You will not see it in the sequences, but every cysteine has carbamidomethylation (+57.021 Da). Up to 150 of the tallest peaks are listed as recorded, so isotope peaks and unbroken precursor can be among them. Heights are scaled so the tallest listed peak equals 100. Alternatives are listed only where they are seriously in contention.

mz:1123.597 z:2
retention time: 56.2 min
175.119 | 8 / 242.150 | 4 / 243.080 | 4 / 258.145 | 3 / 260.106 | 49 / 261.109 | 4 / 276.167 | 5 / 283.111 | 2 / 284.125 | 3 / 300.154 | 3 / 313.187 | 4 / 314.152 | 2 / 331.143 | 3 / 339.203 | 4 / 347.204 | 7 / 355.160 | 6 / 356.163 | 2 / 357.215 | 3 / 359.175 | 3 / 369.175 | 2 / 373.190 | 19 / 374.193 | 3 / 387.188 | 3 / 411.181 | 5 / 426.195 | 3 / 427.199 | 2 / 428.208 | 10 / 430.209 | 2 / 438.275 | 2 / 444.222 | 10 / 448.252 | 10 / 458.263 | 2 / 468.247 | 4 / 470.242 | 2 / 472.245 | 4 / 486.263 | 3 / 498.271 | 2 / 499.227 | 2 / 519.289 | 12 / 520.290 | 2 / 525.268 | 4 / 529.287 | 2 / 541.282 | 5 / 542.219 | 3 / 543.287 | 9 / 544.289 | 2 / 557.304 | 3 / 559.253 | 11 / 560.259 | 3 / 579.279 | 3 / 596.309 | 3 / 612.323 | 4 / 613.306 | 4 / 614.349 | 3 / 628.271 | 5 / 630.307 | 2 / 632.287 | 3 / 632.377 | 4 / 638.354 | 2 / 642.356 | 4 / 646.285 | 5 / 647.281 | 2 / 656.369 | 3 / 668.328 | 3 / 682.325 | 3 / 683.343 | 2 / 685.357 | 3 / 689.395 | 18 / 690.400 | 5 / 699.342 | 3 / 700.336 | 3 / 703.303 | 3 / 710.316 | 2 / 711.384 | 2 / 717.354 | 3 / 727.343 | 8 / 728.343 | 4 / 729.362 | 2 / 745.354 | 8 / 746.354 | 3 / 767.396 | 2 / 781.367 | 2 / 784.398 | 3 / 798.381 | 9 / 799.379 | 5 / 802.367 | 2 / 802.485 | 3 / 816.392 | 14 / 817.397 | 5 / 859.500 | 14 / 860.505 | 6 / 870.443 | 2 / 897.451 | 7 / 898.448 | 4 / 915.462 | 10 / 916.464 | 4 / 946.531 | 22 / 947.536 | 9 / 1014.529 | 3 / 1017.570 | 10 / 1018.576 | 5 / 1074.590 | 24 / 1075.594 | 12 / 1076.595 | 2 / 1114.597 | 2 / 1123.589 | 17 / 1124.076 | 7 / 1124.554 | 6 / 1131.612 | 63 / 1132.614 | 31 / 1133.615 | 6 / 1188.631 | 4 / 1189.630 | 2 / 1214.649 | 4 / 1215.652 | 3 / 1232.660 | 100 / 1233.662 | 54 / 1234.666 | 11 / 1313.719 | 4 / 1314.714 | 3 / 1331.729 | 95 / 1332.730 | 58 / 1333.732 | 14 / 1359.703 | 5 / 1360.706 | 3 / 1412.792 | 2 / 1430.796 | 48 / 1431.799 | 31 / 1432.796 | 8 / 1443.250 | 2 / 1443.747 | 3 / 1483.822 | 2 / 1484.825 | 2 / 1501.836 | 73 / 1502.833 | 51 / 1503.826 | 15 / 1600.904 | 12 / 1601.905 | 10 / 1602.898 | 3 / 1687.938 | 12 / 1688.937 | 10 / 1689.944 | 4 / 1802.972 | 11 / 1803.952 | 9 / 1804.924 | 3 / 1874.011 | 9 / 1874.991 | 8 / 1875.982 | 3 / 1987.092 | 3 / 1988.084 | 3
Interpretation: MQIADSVAVVTGGASGLGLATATR, very strong, 99%
Modified residues: none; Molecular formula: C94H164N28O33S; Calculated mass: 2245.1736 Da; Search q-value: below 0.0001; Protein: Oxidoreductase (FRAAL4779, Q0RGG7); Taxon: Frankia alni
Peak annotations: 1232.660 [y_14] | 1331.729 [y_15] | 1501.836 [y_17] | 1131.612 [y_13] | 1332.730 [y_15 iso1] | 1233.662 [y_14 iso1] | 1502.833 [y_17 iso1] | 260.106 [b_2] | 1430.796 [y_16] | 1132.614 [y_13 iso1] | 1431.799 [y_16 iso1] | 1074.590 [y_12] | 946.531 [y_10] | 373.190 [b_3] | 689.395 [y_7] | 1123.589 [prec 2+] | 1503.826 [y_17 iso2] | 816.392 [b_8] | 1333.732 [y_15 iso2] | 859.500 [y_9] | 1600.904 [y_18] | 1687.938 [y_19] | 519.289 [y_5] | 1075.594 [y_12 iso1] | 1234.666 [y_14 iso2] | 1802.972 [y_20] | 559.253 [b_5] | 448.252 [y_4] | 1688.937 [y_19 iso1] | 915.462 [b_9] | 1601.905 [y_18 iso1] | 1017.570 [y_11] | 947.536 [y_10 iso1] | 798.381 [b_8-H2O] | 1874.011 [y_21] | 175.119 [y_1] | 745.354 [b_7] | 727.343 [b_7-H2O] | 1432.796 [y_16 iso2] | 897.451 [b_9-H2O] | 347.204 [y_3] | 860.505 [y_9 iso1] | 1133.615 [y_13 iso2] | 646.285 [b_6] | 690.400 [y_7 iso1] | 276.167 [y_2] | 628.271 [b_6-H2O] | 1018.576 [y_11 iso1] | 817.397 [b_8 iso1] | 799.379 [b_8-H2O iso1] | 916.464 [b_9 iso1] | 243.080 [b_2-NH3] | 261.109 [b_2 iso1] | 728.343 [b_7-H2O iso1] | 1313.719 [y_15-H2O] | 898.448 [b_9-H2O iso1] | 313.187 [internal QIA] | 1214.649 [y_14-H2O] | 242.150 [internal QI] | 1689.944 [y_19 iso2] | 632.377 [y_6] | 1314.714 [y_15-H2O iso1] | 374.193 [b_3 iso1] | 1602.898 [y_18 iso2] | 1987.092 [y_22] | 557.304 [y_13-H2O 2+] | 1988.084 [y_22 iso1] | 1014.529 [b_10] | 1215.652 [y_14-H2O iso1] | 357.215 [internal SVAV] | 746.354 [b_7 iso1] | 560.259 [b_5 iso1] | 802.485 [y_8] | 300.154 [internal IAD] | 258.145 [internal SVA] | 387.188 [internal IADS] | 1076.595 [y_12 iso2] | 1483.822 [y_17-H2O] | 1484.825 [y_17-H2O iso1] | 1412.792 [y_16-H2O] | 1114.597 [prec-H2O 2+] | 520.290 [y_5 iso1] | 529.287 [y_12-NH3 2+]

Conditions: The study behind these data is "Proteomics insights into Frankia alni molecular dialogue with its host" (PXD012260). Sample organism: Frankia alni ACN14a. Sample conditions: strain: ACN14a. For digestion, trypsin was used. The measurements were made on Q Exactive.